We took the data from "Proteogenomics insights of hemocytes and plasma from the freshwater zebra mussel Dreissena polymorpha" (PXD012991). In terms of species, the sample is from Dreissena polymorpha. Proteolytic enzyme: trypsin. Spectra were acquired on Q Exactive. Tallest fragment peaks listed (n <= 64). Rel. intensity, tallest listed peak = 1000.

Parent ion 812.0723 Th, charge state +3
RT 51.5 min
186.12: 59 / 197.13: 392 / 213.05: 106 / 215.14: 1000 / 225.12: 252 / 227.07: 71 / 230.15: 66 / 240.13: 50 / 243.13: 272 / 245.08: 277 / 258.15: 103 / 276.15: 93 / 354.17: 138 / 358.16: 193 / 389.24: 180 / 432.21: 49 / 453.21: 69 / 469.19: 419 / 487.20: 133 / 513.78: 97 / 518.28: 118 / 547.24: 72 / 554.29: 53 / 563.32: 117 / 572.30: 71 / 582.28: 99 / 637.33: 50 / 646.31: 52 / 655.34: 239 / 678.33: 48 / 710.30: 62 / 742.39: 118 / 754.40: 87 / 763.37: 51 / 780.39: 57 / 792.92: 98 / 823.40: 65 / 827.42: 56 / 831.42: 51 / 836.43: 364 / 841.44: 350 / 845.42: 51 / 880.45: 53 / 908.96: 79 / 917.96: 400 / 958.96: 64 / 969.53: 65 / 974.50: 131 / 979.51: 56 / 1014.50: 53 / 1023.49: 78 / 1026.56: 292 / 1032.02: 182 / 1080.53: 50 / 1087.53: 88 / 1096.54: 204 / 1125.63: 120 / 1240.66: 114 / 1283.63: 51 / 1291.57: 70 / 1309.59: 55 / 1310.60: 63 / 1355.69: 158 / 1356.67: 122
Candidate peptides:
- ELEDLYSTKDDVGKSVHELEK (99%)
Mods: none
Calculated monoisotopic mass: 2433.1911 Da
Error: +1.6 ppm
Explained intensity: 83%
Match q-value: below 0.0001
Organism: Dreissena polymorpha
Residues whose order the peaks leave open: E1-L2, E20-K21
Marked peaks: internal-GK = 186.12, a2 = 215.14, b2-H2O = 225.12, internal-ED-H2O = 227.07, internal-TK = 230.15, b2 = 243.13, internal-ED = 245.08, y2-H2O = 258.15, y2 = 276.15, b3-H2O = 354.17, internal-LED = 358.16, y3 = 389.24, internal-STKD = 432.21, internal-SVHE = 453.21, b4-H2O = 469.19, b4 = 487.20, y9++ = 513.78, y4 = 518.28, y10++ = 563.32, b5-H2O = 582.28, y5-H2O = 637.33, y5 = 655.34, y13++ = 742.39, y6 = 754.40, y14++ = 792.92, y15-H2O++ = 827.42, y15++ = 836.43, y7 = 841.44, y16-H2O++ = 908.96, y16++ = 917.96, b17++ = 958.96, y8 = 969.53, y17++ = 974.50, b18-H2O++ = 1014.50, b18++ = 1023.49, y9 = 1026.56, y18++ = 1032.02, y19-H2O++ = 1087.53, y19++ = 1096.54, y10 = 1125.63, y11 = 1240.66, b11-H2O = 1291.57, b11 = 1309.59, b11 iso1 = 1310.60, y12 = 1355.69